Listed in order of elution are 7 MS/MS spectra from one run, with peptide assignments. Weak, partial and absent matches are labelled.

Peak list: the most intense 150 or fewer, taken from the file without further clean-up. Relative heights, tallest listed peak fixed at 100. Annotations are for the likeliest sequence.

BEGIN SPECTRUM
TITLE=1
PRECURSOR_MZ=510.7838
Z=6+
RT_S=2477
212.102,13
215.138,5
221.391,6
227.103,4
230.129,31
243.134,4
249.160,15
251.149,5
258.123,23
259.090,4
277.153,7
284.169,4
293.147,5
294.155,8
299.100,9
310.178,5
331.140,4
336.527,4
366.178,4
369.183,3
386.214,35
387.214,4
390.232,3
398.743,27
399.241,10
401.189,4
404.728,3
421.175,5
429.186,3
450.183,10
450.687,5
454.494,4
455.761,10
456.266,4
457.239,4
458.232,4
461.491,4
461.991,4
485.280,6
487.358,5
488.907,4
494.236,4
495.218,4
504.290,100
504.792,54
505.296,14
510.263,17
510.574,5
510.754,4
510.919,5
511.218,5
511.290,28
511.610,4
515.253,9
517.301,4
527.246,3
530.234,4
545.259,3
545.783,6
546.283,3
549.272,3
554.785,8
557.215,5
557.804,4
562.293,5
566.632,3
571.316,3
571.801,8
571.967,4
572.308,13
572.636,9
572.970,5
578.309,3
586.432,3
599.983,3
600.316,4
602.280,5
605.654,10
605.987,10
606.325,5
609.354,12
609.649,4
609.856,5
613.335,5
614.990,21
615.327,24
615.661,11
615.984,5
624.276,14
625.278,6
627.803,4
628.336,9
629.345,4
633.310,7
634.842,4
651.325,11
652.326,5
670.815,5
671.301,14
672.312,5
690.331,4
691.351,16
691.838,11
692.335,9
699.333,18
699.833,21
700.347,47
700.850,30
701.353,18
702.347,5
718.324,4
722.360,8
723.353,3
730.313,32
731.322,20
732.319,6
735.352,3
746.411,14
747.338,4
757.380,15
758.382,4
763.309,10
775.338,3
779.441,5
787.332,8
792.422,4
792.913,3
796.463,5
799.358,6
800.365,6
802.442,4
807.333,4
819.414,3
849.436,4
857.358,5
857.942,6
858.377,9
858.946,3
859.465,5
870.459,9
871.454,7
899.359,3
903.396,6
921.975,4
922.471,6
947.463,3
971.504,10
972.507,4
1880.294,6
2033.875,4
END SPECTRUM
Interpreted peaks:
336.527: y9+++
369.183: internal RDP
390.232: y7-NH3++
398.743: y7++
399.241: y7++ M+1
455.761: y8++
456.266: y8++ M+1
504.290: y9++
504.792: y9++ M+1
505.296: y9++ M+2
572.308: b16+++
609.354: y11++
609.856: y11++ M+1
614.990: b17+++
615.327: b17+++ M+1
615.661: b17+++ M+2
757.380: b14-NH3++
779.441: y7-NH3
796.463: y7
849.436: b16-NH3++
857.942: b16++
921.975: b17++
922.471: b17++ M+1
Putative IDs:
1) TGTVARDPVQDHRPLAQPLPNPSAPLRR, 0.60
Another precursor seems to contribute: MGAYHTIELEPNR, charge 3, m/z 510.92; its peaks: y3 386.214, y4 515.253, y5 628.336, y7 870.459, b8 903.396, y8 971.504

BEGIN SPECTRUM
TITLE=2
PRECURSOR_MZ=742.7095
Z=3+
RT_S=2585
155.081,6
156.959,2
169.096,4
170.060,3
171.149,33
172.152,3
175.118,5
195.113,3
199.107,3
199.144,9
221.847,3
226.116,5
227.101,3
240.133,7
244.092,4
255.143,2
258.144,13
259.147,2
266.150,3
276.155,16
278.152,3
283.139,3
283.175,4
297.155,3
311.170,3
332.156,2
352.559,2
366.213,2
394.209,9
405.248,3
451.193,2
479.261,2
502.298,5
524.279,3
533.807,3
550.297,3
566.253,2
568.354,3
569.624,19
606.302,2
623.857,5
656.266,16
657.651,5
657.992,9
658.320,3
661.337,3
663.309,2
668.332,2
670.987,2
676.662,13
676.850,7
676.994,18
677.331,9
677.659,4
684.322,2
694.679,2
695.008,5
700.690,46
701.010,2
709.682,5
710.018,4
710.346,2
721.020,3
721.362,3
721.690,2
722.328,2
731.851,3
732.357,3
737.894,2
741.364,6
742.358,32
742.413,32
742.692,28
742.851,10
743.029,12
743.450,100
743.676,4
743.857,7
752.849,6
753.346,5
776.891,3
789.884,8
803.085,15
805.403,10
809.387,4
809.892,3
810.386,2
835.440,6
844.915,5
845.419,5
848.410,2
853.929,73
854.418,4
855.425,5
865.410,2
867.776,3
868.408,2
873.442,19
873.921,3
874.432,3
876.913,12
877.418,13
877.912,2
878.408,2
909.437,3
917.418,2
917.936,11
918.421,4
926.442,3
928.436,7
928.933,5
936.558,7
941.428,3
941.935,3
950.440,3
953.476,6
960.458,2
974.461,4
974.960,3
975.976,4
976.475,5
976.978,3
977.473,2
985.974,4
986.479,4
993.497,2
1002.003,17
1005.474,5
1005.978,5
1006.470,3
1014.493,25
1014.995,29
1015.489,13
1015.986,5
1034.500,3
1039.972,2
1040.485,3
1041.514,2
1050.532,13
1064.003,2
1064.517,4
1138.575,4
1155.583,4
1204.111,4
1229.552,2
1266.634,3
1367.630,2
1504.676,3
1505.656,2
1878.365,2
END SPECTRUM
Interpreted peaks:
171.149: a2
172.152: a2 M+1
199.144: b2
258.144: y2-H2O
259.147: y2-H2O M+1
276.155: y2
283.139: internal GPQ
657.651: y16+++
676.662: y17+++
676.994: y17+++ M+1
677.331: y17+++ M+2
677.659: y17+++ M+3
684.322: y11++
709.682: y18+++
710.018: y18+++ M+1
710.346: y18+++ M+2
752.849: y12++
753.346: y12++ M+1
809.387: y13++
809.892: y13++ M+1
873.442: y14++
928.436: y15-H2O++
928.933: y15-H2O++ M+1
975.976: b17++
976.475: b17++ M+1
976.978: b17++ M+2
977.473: b17++ M+3
985.974: y16++
986.479: y16++ M+1
1005.474: y17-H2O++
1005.978: y17-H2O++ M+1
1014.493: y17++
1014.995: y17++ M+1
1015.489: y17++ M+2
1015.986: y17++ M+3
1050.532: y8
1064.003: y18++
1367.630: y11
1504.676: y12
Putative IDs:
1) VVGPQQLHSETNERLFDEK, 0.90
Error: -0.4 ppm | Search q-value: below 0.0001 | Order taken from the database: P4-Q5, S9-T11, N12-D17, E18-K19

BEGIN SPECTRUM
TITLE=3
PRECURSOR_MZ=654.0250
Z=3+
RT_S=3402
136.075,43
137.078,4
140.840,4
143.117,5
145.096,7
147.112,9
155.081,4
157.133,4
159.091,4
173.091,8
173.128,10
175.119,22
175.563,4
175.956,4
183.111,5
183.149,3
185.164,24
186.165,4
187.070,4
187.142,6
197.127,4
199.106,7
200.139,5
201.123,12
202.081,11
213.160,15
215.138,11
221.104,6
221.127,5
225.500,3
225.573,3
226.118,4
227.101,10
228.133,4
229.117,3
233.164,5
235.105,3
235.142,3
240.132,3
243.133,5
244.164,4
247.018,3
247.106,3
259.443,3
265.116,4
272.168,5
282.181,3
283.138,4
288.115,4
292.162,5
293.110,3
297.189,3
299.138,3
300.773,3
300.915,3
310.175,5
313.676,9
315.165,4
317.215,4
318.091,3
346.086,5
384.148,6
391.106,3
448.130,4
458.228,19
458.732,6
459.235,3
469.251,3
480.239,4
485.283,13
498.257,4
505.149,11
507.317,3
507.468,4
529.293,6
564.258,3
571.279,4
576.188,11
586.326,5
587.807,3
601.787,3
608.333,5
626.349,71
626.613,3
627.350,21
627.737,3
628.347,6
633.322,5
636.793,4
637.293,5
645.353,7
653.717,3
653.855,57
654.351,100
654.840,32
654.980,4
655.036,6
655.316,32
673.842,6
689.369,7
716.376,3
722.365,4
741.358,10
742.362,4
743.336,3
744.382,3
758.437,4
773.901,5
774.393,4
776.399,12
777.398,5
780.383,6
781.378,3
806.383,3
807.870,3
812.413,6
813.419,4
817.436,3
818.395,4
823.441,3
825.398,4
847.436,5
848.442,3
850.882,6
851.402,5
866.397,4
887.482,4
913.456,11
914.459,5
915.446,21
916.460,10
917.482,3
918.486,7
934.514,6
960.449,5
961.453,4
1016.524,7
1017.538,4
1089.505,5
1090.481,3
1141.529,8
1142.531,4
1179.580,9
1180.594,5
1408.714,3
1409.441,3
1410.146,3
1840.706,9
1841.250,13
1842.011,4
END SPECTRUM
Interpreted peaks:
136.075: Imm-Y
137.078: Imm-Y M+1
147.112: y1
185.164: a2
186.165: a2 M+1
213.160: b2
288.115: internal TAD
313.676: y6++
317.215: y3
480.239: internal PPDGI
529.293: y5
608.333: y6-H2O
626.349: y6
627.350: y6 M+1
716.376: b13++
812.413: y8
813.419: y8 M+1
913.456: y9
914.459: y9 M+1
917.482: b8-NH3
934.514: b8
Putative IDs:
1) LVYKEVTTLTADPPDGIK, 0.90
Error: -1.7 ppm | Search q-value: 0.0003 | Order taken from the database: L1-V2, Y3-T8, A11-D12, P14-D15, G16-I17

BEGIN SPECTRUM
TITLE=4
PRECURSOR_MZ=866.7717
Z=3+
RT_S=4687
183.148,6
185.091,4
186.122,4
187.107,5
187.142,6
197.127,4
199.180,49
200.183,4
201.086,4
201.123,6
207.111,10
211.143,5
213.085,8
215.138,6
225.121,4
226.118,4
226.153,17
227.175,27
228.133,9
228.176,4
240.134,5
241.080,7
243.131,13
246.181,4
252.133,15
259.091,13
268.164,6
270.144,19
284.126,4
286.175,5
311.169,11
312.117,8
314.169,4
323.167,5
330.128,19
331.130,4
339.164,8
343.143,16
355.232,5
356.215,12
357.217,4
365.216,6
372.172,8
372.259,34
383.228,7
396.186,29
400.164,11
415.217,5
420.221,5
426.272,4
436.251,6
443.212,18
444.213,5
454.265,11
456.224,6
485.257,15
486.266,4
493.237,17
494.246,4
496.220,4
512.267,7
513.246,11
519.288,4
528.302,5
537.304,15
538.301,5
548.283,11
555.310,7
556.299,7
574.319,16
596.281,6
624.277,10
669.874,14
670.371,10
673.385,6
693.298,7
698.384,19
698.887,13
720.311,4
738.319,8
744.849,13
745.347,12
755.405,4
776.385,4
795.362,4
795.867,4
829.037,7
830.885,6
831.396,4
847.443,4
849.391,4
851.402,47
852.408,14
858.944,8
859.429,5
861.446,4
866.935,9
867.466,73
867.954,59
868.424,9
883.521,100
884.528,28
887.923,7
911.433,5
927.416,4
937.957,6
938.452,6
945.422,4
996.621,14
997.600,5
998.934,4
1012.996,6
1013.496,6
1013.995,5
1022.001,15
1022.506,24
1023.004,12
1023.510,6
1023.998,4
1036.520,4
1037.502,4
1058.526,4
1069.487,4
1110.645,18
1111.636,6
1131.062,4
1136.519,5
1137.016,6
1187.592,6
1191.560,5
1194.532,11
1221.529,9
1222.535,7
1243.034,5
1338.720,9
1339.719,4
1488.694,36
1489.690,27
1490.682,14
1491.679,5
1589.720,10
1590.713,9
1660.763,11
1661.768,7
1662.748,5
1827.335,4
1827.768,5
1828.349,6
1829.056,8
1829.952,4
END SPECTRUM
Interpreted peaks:
199.180: a2
200.183: a2 M+1
227.175: b2
228.176: b2 M+1
240.134: internal APA
246.181: y2
252.133: internal PAT-H2O
268.164: internal PAV
270.144: internal PAT
286.175: internal ATI
312.117: internal EEA-H2O
330.128: internal EEA
331.130: internal EEA M+1
339.164: y6++
356.215: b3
357.217: b3 M+1
372.172: internal IEE
383.228: internal PATI
420.221: y4
443.212: internal IEEA
444.213: internal IEEA M+1
454.265: internal PATIA
485.257: b4
513.246: internal VFEH
528.302: a5
548.283: y5
555.310: internal PATIAT
556.299: b5
744.849: y13++
745.347: y13++ M+1
795.362: y14++
795.867: y14++ M+1
830.885: y15++
927.416: y8-H2O
937.957: y17++
938.452: y17++ M+1
945.422: y8
1012.996: y19-H2O++
1013.496: y19-H2O++ M+1
1013.995: y19-H2O++ M+2
1022.001: y19++
1022.506: y19++ M+1
1023.004: y19++ M+2
1023.510: y19++ M+3
1221.529: y10
1222.535: y10 M+1
1488.694: y13
1489.690: y13 M+1
1490.682: y13 M+2
1491.679: y13 M+3
1589.720: y14
1590.713: y14 M+1
1660.763: y15
1661.768: y15 M+1
Putative IDs:
1) IIEEAPATIATPAVFEHMEQCAVK, 0.99
Error: +2.4 ppm | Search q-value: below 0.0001 | Order taken from the database: P6-A7, T8-I9, P12-V14, F15-E16, H17-M18, C21-A22, V23-K24

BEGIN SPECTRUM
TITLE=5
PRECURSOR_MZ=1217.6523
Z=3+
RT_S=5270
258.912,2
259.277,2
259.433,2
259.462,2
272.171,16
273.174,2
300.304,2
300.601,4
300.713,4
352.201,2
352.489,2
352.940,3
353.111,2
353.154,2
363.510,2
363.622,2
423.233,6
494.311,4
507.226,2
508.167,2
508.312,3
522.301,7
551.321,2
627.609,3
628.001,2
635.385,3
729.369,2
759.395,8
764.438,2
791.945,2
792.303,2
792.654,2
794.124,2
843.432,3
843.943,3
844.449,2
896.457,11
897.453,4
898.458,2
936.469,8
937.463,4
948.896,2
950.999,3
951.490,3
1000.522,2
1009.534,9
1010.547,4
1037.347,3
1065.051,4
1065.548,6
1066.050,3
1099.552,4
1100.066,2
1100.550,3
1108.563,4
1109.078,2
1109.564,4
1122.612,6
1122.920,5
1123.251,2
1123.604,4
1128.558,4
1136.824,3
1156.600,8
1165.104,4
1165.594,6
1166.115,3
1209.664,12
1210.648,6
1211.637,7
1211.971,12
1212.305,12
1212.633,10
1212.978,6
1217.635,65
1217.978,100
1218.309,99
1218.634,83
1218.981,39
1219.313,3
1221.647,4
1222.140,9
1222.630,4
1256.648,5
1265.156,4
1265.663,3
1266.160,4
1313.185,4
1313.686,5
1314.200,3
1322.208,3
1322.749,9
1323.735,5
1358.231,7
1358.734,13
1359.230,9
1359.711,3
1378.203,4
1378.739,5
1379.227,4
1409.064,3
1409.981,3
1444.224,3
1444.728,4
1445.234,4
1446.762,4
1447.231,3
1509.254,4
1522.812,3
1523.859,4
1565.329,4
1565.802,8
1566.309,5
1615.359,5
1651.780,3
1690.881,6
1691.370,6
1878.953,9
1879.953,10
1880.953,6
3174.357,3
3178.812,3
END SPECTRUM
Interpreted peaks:
272.171: y2
273.174: y2 M+1
423.233: b4
522.301: b5
635.385: b6
759.395: y7
764.438: b7
843.432: b15++
896.457: y8
897.453: y8 M+1
898.458: y8 M+2
936.469: b9
1000.522: b19++
1009.534: y9
1065.051: b20++
1065.548: b20++ M+1
1066.050: b20++ M+2
1099.552: b21-H2O++
1108.563: b21++
1122.612: y10
1156.600: b22-NH3++
1165.104: b22++
1209.664: y11
1211.637: parent-H2O+++
1211.971: parent-H2O+++ M+1
1212.305: parent-H2O+++ M+2
1212.633: parent-H2O+++ M+3
1221.647: b23++
1222.140: b23++ M+1
1256.648: b24-NH3++
1265.156: b24++
1265.663: b24++ M+1
1266.160: b24++ M+2
1313.185: b25-NH3++
1313.686: b25-NH3++ M+1
1322.749: y12
1358.231: y25++
1358.734: y25++ M+1
1359.230: y25++ M+2
1446.762: b27++
1565.329: y29++
Putative IDs:
1) VSVHVIEGDHRTLLEGSGLESIISIIHSSLAEPR, 0.90
Error: -2.1 ppm | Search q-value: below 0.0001 | Order taken from the database: V1-H4, G8-D9, H10-E15, G16-L19, S28-E32, P33-R34

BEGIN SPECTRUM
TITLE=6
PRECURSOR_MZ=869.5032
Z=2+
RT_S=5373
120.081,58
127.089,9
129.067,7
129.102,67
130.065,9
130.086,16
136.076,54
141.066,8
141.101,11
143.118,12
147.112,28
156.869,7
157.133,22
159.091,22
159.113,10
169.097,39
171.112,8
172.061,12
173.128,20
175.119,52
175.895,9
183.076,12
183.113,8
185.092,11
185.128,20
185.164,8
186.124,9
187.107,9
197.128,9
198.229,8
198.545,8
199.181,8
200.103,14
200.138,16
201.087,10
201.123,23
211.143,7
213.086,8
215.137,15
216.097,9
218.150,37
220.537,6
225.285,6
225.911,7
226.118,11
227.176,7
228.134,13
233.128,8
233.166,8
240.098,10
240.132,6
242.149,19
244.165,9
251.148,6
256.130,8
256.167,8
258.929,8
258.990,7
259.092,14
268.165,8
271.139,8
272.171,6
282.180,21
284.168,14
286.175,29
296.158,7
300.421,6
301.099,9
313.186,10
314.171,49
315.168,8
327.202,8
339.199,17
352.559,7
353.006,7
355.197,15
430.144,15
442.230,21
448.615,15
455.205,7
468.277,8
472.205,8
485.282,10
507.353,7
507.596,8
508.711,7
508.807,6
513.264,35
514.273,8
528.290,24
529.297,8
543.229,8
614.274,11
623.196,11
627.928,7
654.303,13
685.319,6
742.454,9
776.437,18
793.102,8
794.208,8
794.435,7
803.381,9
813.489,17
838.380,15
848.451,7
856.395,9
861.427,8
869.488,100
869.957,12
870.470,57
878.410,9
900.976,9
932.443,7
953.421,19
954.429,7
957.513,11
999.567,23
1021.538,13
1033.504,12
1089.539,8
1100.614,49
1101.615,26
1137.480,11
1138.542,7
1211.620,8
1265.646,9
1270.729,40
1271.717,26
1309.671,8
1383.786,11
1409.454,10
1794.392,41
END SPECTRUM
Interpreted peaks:
159.091: Imm-W
159.113: a2
169.097: b2-H2O
175.119: y1
187.107: b2
256.167: a3
327.202: a4
355.197: b4
468.277: b5
742.454: y6
776.437: y14++
813.489: y7
999.567: y8
1100.614: y9
1101.615: y9 M+1
1270.729: y11
1383.786: y12
Putative IDs:
1) VSPALGITWANQLLVR, 0.99
Error: -1.1 ppm | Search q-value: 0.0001 | Order taken from the database: V1-S2, P3-A4, G6-I7, N11-V15

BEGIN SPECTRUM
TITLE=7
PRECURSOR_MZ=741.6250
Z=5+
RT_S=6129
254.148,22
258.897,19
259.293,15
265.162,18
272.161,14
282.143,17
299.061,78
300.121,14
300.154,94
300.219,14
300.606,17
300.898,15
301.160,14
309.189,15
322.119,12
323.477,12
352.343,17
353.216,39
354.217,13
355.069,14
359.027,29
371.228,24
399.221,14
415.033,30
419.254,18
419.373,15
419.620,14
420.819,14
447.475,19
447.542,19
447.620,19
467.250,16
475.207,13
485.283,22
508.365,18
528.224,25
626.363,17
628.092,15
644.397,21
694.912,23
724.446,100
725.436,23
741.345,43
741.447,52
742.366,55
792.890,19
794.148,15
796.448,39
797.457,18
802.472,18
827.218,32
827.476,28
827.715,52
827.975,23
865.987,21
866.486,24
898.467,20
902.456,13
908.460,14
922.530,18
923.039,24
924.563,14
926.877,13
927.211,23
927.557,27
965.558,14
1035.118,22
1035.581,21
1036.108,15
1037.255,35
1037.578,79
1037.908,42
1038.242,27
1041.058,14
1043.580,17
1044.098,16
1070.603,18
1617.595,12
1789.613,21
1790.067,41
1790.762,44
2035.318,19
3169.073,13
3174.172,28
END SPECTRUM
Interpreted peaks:
272.161: a3
282.143: b3-H2O
300.154: b3
371.228: a4
399.221: b4
644.397: y11++
694.912: y12++
796.448: y7
797.457: y7 M+1
865.987: y15++
866.486: y15++ M+1
922.530: y16++
923.039: y16++ M+1
924.563: y8
926.877: y25+++
927.211: y25+++ M+1
1035.581: b29+++
1037.255: y28+++
1043.580: b20-NH3++
1070.603: y19-NH3++
Putative IDs:
1) EGLVPVSEDPVAIKIAELLENVTLIHKPVSLQPR, 0.90
Error: -1.0 ppm | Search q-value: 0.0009 | Order taken from the database: E1-L3, P5-V6, S7-D9, P10-L18, E20-V22, L24-H26, P28-V29, S30-R34

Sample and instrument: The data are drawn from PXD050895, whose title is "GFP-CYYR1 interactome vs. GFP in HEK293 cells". The sample was obtained from Homo sapiens. Experimental condition: strain: HEK293; material: cell lysate; extract: GFP-Trap affinity pull-down. The digestion used trypsin. Setup: Q Exactive HF-X, HCD.